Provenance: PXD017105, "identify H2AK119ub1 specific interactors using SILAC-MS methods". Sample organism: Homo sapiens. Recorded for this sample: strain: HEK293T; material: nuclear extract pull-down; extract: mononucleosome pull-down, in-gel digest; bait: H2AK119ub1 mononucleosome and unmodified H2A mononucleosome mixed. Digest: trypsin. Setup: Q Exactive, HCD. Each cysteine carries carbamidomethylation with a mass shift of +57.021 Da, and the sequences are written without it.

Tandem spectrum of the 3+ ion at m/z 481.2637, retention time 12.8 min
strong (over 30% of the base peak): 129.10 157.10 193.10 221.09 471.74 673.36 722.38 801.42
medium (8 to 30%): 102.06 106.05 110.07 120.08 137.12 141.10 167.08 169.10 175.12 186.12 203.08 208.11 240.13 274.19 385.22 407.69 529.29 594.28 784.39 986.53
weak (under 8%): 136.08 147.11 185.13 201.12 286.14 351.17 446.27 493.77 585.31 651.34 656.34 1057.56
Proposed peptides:
1) QKQAEQALQELR, 50%
2) other, 50%
Identified fragments: 175.12 [y(1)] | 240.13 [b(2)-NH3] | 102.06 [immonium E] | 986.53 [y(8)] | 784.39 [b(7)] | 385.22 [b(3)] | 529.29 [y(9)(2+)] | 120.08 [b(2)-H2O(2+)] | 493.77 [y(8)(2+)] | 1057.56 [y(9)] | 585.31 [b(5)]